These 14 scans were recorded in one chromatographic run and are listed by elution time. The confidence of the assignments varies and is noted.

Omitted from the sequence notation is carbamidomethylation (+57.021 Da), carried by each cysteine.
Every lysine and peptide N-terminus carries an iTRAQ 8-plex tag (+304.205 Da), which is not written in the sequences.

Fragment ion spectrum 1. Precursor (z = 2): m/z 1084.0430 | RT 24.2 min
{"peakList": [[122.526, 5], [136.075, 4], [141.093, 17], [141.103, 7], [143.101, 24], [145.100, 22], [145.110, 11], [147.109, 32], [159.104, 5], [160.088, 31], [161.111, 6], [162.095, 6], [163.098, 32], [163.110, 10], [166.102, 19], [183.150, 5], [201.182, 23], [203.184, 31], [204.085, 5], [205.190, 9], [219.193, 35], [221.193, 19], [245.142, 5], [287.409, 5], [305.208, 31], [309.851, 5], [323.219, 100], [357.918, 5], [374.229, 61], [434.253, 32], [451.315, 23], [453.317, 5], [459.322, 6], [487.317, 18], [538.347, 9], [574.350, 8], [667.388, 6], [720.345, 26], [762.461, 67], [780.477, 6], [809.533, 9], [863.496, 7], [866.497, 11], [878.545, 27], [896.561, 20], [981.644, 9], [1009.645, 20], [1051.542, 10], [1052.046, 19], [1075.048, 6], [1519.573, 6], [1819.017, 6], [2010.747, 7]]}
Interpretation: EGNDLYNEM[Oxidation]IESK at M+1 (prob. 0.95)
Elemental formula: C78[13C]14H148N22[15N]2O33S
Protein match: ATP synthase subunit beta (atpD, B0JFM7)
Peak identities: imm Y at 136.08 | b1 at 434.25 | y1 at 451.32 | y2 at 538.35 | y3 at 667.39 | b4 at 720.35 | y4-H2O at 762.46 | y4 at 780.48 | precursor-CH4SO(2+) at 1051.54 | precursor-CH4SO(2+) iso1 at 1052.05

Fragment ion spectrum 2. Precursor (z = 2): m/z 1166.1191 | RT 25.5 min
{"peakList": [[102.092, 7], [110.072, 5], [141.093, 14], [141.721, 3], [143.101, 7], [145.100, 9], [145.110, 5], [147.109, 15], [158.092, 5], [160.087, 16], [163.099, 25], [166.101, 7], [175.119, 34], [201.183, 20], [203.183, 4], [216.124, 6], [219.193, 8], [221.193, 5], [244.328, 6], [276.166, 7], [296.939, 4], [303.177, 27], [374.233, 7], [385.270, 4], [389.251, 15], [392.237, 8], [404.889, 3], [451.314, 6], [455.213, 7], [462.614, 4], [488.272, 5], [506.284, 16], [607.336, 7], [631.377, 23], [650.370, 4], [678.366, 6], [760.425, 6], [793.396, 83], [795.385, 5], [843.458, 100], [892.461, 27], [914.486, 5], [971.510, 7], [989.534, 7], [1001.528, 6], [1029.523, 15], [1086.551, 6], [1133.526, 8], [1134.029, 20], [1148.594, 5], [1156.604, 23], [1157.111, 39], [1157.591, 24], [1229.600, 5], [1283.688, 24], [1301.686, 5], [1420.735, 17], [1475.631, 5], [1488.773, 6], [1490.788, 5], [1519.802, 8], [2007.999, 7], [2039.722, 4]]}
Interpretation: SNTADVHGAALGATEIELTR at M+1 (prob. 0.99)
Elemental formula: C91[13C]7H164N29[15N]O35
Protein match: Transketolase (MAE_14970, B0JUD1)
Peak identities: imm H at 110.07 | y1-NH3 at 158.09 | y1 at 175.12 | y2 at 276.17 | y3 at 389.25 | b1 at 392.24 | b2-H2O at 488.27 | b2 at 506.28 | b3 at 607.34 | y5 at 631.38 | b4 at 678.37 | y6 at 760.43 | b5 at 793.40 | y7-H2O at 843.46 | b6 at 892.46 | y8-H2O at 914.49 | b17(2+) at 971.51 | y9 at 989.53 | a7 at 1001.53 | b7 at 1029.52 | b8 at 1086.55 | precursor-H2O(2+) at 1156.60 | precursor-NH3(2+) at 1157.11 | b9 at 1157.59 | y13-H2O at 1283.69 | y13 at 1301.69 | y14-H2O at 1420.74 | y15-H2O at 1519.80

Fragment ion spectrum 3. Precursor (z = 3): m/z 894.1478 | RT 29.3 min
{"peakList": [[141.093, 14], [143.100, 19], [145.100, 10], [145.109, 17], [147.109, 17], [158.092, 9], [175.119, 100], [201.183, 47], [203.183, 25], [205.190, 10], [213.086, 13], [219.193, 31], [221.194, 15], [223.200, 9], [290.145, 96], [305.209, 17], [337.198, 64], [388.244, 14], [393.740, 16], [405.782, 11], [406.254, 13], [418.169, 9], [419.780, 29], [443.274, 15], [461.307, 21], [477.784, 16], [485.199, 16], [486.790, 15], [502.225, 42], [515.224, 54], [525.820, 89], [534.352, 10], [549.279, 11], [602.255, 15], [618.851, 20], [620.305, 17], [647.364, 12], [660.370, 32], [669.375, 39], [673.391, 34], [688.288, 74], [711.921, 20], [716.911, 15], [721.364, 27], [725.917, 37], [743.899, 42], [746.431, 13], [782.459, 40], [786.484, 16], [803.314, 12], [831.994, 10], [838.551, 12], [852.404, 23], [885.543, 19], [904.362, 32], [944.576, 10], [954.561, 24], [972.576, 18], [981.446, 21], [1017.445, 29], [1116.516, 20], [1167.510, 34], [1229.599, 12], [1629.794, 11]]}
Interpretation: TKPN[Deamidated]GETILVITDGEPDDR at M+1 (prob. 0.90)
Elemental formula: C101[13C]14H191N29[15N]2O41
Protein match: VWFA domain-containing protein (MAE_06250, B0JPD6)
Peak identities: y1-NH3 at 158.09 | y1 at 175.12 | int. PN[Deamidated] at 213.09 | y2 at 290.15 | whole tag at 305.21 | b1 at 406.25 | b2(2+) at 419.78 | y4-NH3 at 485.20 | y4 at 502.23 | b4(2+) at 525.82 | b6(2+) at 618.85 | b7-H2O(2+) at 660.37 | b7(2+) at 669.38 | y6 at 688.29 | b8-H2O(2+) at 716.91 | b8(2+) at 725.92 | b9(2+) at 782.46 | y7 at 803.31 | b10(2+) at 831.99 | b2 at 838.55 | y8 at 904.36 | y9 at 1017.45 | y10 at 1116.52 | y11 at 1229.60 | y15 at 1629.79

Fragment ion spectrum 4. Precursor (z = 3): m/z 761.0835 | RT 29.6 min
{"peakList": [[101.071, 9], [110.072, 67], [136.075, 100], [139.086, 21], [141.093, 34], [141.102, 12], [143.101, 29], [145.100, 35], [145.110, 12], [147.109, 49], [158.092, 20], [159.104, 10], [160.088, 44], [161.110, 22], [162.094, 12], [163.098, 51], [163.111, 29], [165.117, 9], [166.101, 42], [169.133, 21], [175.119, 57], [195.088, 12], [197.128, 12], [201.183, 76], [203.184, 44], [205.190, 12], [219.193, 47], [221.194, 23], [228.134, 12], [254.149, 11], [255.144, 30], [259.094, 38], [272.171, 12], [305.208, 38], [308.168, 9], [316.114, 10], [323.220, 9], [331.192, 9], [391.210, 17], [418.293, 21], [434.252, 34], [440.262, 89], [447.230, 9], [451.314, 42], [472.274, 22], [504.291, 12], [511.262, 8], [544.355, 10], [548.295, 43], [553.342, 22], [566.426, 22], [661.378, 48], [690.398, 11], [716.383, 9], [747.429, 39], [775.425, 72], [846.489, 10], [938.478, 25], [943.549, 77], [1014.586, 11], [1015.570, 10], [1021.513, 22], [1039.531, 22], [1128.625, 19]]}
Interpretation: ENLNYTLNAPVGHLPAPR at M+1 (prob. 0.99)
Elemental formula: C95[13C]7H162N29[15N]O29
Protein match: Periplasmic protein (MAE_40910, B0JR44)
Peak identities: imm H at 110.07 | imm Y at 136.08 | y1-NH3 at 158.09 | int. PV-CO at 169.13 | y1 at 175.12 | int. GH at 195.09 | int. PV at 197.13 | int. NL at 228.13 | int. PVG at 254.15 | y2-NH3 at 255.14 | y2 at 272.17 | int. GHL at 308.17 | int. PVGH at 391.21 | b1 at 434.25 | y4 at 440.26 | y9(2+) at 472.27 | int. PVGHL at 504.29 | b2 at 548.30 | y5 at 553.34 | b3 at 661.38 | y6 at 690.40 | y7 at 747.43 | b4 at 775.43 | y8 at 846.49 | b5 at 938.48 | y9 at 943.55 | y10 at 1014.59 | b6-H2O at 1021.51 | b6 at 1039.53 | y11 at 1128.63

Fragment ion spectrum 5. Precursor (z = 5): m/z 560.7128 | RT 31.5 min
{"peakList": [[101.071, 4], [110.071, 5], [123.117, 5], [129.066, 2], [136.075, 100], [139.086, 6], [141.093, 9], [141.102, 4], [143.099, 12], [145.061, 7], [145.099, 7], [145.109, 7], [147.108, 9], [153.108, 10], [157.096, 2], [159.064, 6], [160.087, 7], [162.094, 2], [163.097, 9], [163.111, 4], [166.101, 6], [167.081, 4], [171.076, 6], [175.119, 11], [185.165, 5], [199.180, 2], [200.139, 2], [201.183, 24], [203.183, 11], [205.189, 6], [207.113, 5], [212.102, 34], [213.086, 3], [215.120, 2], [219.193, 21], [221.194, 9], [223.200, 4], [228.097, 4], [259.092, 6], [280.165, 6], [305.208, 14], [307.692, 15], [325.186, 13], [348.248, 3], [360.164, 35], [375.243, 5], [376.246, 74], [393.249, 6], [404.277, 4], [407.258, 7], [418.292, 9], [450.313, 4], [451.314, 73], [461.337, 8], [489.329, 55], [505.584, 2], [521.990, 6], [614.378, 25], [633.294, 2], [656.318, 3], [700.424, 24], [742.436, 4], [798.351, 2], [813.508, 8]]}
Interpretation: AIPNLLVMRPGDGTETSGAYK at M+1 (prob. 0.90)
Elemental formula: C109[13C]14H204N32[15N]2O37S
Protein match: Transketolase (MAE_14970, B0JUD1)
Peak identities: int. GA-CO at 101.07 | int. GA at 129.07 | imm Y at 136.08 | int. SG at 145.06 | int. PN at 212.10 | whole tag at 305.21 | y2(2+) at 307.69 | int. IPN at 325.19 | a1 at 348.25 | b1 at 376.25 | y1 at 451.31 | a2 at 461.34 | b2 at 489.33 | y2 at 614.38 | b4 at 700.42 | y4 at 742.44 | b5 at 813.51

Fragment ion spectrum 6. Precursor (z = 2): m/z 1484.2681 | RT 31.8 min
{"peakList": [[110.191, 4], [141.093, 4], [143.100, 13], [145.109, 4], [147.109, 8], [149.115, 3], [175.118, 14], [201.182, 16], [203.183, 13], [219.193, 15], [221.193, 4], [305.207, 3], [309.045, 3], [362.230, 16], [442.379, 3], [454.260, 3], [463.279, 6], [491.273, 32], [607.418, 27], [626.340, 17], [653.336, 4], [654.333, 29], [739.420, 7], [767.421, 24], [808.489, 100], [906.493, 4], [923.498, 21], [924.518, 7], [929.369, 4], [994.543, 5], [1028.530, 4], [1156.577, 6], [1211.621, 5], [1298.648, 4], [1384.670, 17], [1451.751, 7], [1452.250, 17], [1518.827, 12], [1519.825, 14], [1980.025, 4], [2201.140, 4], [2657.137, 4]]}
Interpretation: GEYLSSSQLDALSAM[Oxidation]VADSNKR at M+1 (prob. 0.99)
Elemental formula: C111[13C]14H208N34[15N]2O44S
Protein match: Phycocyanin beta subunit (cpcB1, B0JHB5)
Peak identities: y1 at 175.12 | b1 at 362.23 | a2 at 463.28 | b2 at 491.27 | y2 at 607.42 | a3 at 626.34 | b3 at 654.33 | a4 at 739.42 | b4 at 767.42 | y4 at 808.49 | y5-NH3 at 906.49 | y5 at 923.50 | y6 at 994.54 | b7 at 1028.53 | b8 at 1156.58 | b10 at 1384.67

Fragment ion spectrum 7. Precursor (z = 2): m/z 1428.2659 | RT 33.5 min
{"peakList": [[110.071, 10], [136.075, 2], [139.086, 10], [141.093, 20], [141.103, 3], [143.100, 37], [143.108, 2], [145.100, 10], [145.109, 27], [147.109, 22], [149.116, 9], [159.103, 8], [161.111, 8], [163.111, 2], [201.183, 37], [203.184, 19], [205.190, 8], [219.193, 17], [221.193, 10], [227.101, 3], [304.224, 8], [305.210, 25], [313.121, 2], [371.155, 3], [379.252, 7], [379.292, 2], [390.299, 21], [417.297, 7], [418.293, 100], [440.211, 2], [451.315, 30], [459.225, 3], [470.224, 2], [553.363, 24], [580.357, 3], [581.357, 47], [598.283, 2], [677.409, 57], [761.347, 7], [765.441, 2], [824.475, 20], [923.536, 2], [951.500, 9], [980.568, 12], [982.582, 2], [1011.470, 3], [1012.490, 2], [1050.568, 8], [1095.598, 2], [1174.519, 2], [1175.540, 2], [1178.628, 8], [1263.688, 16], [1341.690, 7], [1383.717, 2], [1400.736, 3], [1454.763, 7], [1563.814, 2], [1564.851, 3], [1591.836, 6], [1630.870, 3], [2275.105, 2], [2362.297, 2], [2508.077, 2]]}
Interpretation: IYPSGEVQYLHPADGVFPEK at M+1 (prob. 0.99)
Elemental formula: C119[13C]14H200N30[15N]2O37
Protein match: Photosystem I reaction center subunit II (psaD, B0JH00)
Peak identities: imm H at 110.07 | imm Y at 136.08 | int. PE at 227.10 | whole tag at 305.21 | int. PSGE at 371.16 | a1 at 390.30 | b1 at 418.29 | int. PADGV at 440.21 | y1 at 451.32 | int. PSGEV at 470.22 | a2 at 553.36 | y2 at 580.36 | b2 at 581.36 | int. PSGEVQ at 598.28 | y3 at 677.41 | b4 at 765.44 | y4 at 824.48 | y5 at 923.54 | b6 at 951.50 | y6 at 980.57 | b7 at 1050.57 | y7 at 1095.60 | b8 at 1178.63 | y9 at 1263.69 | b9 at 1341.69 | y10-NH3 at 1383.72 | y10 at 1400.74 | b10 at 1454.76 | b11 at 1591.84

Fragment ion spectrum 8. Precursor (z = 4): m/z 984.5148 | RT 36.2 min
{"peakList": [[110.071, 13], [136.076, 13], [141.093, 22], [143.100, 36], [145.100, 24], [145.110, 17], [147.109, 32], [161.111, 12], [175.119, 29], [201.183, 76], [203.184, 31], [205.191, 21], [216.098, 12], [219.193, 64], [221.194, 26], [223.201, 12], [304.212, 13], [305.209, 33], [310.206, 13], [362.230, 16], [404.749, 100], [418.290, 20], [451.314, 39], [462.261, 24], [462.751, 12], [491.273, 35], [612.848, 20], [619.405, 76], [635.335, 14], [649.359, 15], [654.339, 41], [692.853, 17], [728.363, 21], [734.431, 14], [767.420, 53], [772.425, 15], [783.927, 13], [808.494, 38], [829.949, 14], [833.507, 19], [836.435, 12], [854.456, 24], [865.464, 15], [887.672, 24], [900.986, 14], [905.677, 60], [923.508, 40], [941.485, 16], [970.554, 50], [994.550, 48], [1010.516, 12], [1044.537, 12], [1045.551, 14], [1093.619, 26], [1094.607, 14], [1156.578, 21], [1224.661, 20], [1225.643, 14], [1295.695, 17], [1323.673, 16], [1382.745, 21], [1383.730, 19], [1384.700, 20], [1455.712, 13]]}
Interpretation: EKPFNVGYN[Deamidated]AATGEFSDM[Oxidation]FEAGIVDPAK at M+1 (prob. 0.60); EKPFN[Deamidated]VGYNAATGEFSDM[Oxidation]FEAGIVDPAK at M+1 (prob. 0.30)
Protein match: Chaperonin GroEL (groEL1, B0JUI2)
Peak identities (first sequence): imm Y at 136.08 | whole tag at 305.21 | y3(2+) at 310.21 | y1 at 451.31 | y3 at 619.41 | y4 at 734.43 | b9(2+) at 829.95 | y5 at 833.51 | b10(2+) at 865.46 | b11(2+) at 900.99 | b14(2+) at 1044.54

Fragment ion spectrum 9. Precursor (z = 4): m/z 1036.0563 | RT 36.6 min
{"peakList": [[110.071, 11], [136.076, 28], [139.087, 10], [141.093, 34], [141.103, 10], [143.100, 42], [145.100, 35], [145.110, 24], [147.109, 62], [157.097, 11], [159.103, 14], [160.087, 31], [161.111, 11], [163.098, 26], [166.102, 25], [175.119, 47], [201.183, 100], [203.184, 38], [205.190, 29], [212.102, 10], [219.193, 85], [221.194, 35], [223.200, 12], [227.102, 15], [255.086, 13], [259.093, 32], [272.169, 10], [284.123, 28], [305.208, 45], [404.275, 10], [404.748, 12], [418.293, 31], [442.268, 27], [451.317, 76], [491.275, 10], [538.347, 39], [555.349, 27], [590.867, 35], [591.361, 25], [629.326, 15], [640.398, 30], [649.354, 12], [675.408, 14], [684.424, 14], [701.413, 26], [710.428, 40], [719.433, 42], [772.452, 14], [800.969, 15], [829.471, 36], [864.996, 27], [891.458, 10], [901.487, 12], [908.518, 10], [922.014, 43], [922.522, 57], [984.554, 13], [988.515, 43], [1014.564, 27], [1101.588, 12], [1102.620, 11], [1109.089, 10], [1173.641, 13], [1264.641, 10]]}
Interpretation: KCLVAVSAYGANPSPEGLESAQQALSEAYSK at M+3 (prob. 0.90)
Elemental formula: C160[13C]21H293N46[15N]3O58S
Protein match: Small ribosomal subunit protein bS20 (rpsT, B0JGK4)
Peak identities: imm Y at 136.08 | int. PEG at 284.12 | y1 at 451.32 | y2 at 538.35 | b4(2+) at 555.35 | b5(2+) at 590.87 | b6(2+) at 640.40 | b7-NH3(2+) at 675.41 | y3 at 701.41 | b8-H2O(2+) at 710.43 | b8(2+) at 719.43 | y4 at 772.45 | b9(2+) at 800.97 | b10(2+) at 829.47 | b11(2+) at 865.00 | y5 at 901.49 | b12(2+) at 922.01 | b12(2+) iso1 at 922.52 | y6 at 988.52 | y7 at 1101.59

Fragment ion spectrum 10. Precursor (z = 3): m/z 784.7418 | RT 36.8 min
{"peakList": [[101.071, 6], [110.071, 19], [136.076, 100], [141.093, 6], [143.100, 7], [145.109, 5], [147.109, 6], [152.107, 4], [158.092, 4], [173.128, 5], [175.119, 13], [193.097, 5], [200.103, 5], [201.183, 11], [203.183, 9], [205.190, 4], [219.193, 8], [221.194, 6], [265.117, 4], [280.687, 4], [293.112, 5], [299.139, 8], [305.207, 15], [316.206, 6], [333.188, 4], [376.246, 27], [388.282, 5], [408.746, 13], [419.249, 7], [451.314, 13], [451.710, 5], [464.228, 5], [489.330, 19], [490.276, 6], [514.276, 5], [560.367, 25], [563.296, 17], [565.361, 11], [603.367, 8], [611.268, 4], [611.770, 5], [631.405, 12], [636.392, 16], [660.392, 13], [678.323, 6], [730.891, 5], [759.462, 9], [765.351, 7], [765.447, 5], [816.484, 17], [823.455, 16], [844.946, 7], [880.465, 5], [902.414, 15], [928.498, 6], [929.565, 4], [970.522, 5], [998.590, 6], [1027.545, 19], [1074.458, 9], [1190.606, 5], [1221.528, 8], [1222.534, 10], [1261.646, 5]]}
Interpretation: ALAAQGLSIFGDHSDVMSAR at M+2 (prob. 0.99)
Elemental formula: C94[13C]7H164N29[15N]O32S
Protein match: Pyruvate-flavodoxin oxidoreductase (MAE_38140, B0JPR2)
Peak identities: imm Q at 101.07 | imm H at 110.07 | y1-NH3 at 158.09 | y1 at 175.12 | y3 at 333.19 | b1 at 376.25 | y8(2+) at 451.71 | y4 at 464.23 | b2 at 489.33 | b3 at 560.37 | y5 at 563.30 | y11(2+) at 611.27 | y11(2+) iso1 at 611.77 | b4 at 631.41 | y6 at 678.32 | b5 at 759.46 | y7 at 765.35 | b6 at 816.48 | y8 at 902.41 | b7 at 929.57 | b8-H2O at 998.59 | y10 at 1074.46 | y11 at 1221.53 | y11 iso1 at 1222.53

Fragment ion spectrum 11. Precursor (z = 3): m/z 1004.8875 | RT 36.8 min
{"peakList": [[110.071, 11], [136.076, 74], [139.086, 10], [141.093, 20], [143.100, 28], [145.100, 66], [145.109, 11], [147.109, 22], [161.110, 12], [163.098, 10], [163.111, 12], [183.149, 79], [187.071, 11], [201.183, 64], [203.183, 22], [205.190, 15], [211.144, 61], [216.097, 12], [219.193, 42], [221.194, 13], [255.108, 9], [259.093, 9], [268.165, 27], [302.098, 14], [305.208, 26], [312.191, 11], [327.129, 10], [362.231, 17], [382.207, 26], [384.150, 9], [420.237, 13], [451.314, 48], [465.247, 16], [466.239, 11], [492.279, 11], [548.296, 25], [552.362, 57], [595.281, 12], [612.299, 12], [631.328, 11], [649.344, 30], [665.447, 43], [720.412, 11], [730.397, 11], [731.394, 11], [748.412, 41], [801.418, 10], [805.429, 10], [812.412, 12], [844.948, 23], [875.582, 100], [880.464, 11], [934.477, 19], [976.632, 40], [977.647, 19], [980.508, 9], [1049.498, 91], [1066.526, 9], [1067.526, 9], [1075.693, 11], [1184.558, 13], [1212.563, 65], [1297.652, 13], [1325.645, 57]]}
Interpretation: GGETVGEDYLPLGNTEVTPIITK at M+1 (prob. 0.95)
Elemental formula: C120[13C]14H219N31[15N]2O44
Protein match: ABC-type urea transport system substrate-binding protein (MAE_06220, B0JPD3)
Peak identities: imm Y at 136.08 | int. LP-CO at 183.15 | int. GE at 187.07 | int. LP at 211.14 | int. NT at 216.10 | int. PLG at 268.17 | int. GED at 302.10 | int. TPI at 312.19 | b1 at 362.23 | int. PLGN at 382.21 | y1 at 451.31 | b3 at 548.30 | y2 at 552.36 | int. PLGNTE at 612.30 | b4-H2O at 631.33 | b4 at 649.34 | y3 at 665.45 | a5 at 720.41 | b5-H2O at 730.40 | b5-H2O iso1 at 731.39 | b5 at 748.41 | b6 at 805.43 | y5 at 875.58 | b7 at 934.48 | y6 at 976.63 | b8 at 1049.50 | y7 at 1075.69 | b9 at 1212.56 | a10 at 1297.65 | b10 at 1325.65

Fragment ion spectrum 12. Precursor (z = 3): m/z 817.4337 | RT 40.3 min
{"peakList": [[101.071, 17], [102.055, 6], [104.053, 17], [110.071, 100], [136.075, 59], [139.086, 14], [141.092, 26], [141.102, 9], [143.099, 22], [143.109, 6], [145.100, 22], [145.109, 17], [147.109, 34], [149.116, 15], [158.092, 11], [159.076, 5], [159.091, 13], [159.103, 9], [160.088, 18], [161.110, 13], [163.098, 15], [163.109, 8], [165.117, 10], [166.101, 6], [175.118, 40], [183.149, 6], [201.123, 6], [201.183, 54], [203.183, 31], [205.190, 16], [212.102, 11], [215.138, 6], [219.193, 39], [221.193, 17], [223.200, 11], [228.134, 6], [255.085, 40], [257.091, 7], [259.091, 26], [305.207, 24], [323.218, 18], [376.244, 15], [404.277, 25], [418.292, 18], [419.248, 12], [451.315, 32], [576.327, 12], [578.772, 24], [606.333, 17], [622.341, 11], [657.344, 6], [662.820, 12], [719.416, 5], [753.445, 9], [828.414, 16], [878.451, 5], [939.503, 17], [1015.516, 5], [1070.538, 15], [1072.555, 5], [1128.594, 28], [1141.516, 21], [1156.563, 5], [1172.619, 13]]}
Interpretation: VSDLYGMIHPNSLNN[Deamidated]LTVR at M+2 (prob. 0.20); VSDLYGMIHPNSLN[Deamidated]NLTVR at M+2 (prob. 0.15); VSDLYGMIHPN[Deamidated]SLNNLTVR at M+2 (prob. 0.10); anything else (prob. 0.55)
Peak identities (first sequence): imm M at 104.05 | imm H at 110.07 | imm Y at 136.08 | y1-NH3 at 158.09 | y1 at 175.12 | whole tag at 305.21 | b1 at 404.28 | b3 at 606.33 | b4 at 719.42 | b6 at 939.50 | b7 at 1070.54 | y10 at 1128.59

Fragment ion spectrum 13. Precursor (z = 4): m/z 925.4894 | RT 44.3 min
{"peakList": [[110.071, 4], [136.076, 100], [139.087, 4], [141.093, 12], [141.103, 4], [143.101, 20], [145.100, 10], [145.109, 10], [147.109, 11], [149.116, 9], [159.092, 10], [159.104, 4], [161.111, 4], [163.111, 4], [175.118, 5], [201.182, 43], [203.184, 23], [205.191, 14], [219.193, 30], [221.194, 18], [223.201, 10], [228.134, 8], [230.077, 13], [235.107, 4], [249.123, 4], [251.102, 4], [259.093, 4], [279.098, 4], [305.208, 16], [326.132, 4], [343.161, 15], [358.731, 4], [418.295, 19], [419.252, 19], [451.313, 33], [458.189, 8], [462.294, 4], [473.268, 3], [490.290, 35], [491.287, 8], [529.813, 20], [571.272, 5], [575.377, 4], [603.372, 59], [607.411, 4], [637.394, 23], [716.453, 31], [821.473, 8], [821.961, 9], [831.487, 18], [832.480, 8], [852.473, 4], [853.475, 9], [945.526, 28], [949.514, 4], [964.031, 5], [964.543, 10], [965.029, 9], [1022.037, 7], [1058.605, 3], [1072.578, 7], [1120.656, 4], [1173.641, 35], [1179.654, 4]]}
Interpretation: NAIIDNLDYAFTN[Deamidated]GIDKDEITNWK at M+2 (prob. 0.80); NAIIDNLDYAFTNGIDKDEITNWK at M+3 (prob. 0.05); anything else (prob. 0.15)
Protein match: Probable phosphoketolase (MAE_34870, B0JMM4)
Peak identities (first sequence): imm Y at 136.08 | imm W at 159.09 | int. NL at 228.13 | int. DN at 230.08 | int. YA at 235.11 | int. FT at 249.12 | int. DY-CO at 251.10 | int. DY at 279.10 | whole tag at 305.21 | int. IDN at 343.16 | b1 at 419.25 | y1 at 451.31 | a2 at 462.29 | b2-NH3 at 473.27 | b2 at 490.29 | a3 at 575.38 | b3 at 603.37 | y2 at 637.39 | b4 at 716.45 | y8(2+) at 821.47 | b5 at 831.49 | y4 at 852.47 | y4 iso1 at 853.48 | b6 at 945.53 | y11(2+) at 964.03 | b7 at 1058.61 | b8 at 1173.64

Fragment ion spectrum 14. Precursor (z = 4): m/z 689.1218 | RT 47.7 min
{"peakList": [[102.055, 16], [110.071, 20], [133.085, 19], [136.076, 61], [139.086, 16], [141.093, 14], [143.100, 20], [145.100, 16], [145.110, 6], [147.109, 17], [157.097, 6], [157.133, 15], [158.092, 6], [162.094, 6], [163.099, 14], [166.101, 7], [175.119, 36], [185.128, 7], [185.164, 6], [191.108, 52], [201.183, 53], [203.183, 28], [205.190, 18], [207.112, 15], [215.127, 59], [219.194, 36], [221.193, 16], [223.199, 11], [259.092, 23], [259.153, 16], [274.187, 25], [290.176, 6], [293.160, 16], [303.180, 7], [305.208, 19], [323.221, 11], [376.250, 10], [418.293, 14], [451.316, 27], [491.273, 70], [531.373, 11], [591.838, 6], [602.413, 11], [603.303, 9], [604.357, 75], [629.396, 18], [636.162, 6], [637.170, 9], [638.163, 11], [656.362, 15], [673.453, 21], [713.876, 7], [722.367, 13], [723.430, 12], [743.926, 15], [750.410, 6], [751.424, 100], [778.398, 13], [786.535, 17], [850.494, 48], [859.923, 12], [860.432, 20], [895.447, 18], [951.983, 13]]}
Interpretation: ADLFVIAYEDEFKAEEVR at M+1 (prob. 0.99)
Elemental formula: C112[13C]14H194N28[15N]2O38
Protein match: Membrane protein of uknown function UCP014873 (MAE_59180, B0JJ32)
Peak identities: imm E at 102.06 | imm Y at 136.08 | y1-NH3 at 158.09 | y1 at 175.12 | y2 at 274.19 | b1 at 376.25 | b2 at 491.27 | y7(2+) at 591.84 | y5 at 603.30 | b3 at 604.36 | y8(2+) at 656.36 | y9(2+) at 713.88 | a4 at 723.43 | b4 at 751.42 | y10(2+) at 778.40 | b5 at 850.49 | y11(2+) at 859.92 | y11(2+) iso1 at 860.43 | y12(2+) at 895.45 | y13(2+) at 951.98

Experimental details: Organism: Microcystis aeruginosa. The study asks how phosphorus limitation changes the proteome of the bloom-forming cyanobacterium Microcystis aeruginosa FACHB-905 and its microcystin production. Cultures were grown for 7 days at 5.4, 0.054 or 0 mg/L phosphorus, and biological replicates were combined in one 8-plex iTRAQ experiment. The runs are the 15 SCX fractions of that single labelled mixture. The sample: strain: FACHB-905; material: cells; medium: BG-11 with varied phosphorus; time: 7 days; mixed conditions: phosphorus 5.4 mg/L (2 replicates), 0.054 mg/L (3 replicates), 0 mg/L (3 replicates); fraction: SCX fraction 10. Cleaved with trypsin. The spectra come from Q Exactive HF, and fragmentation was by HCD.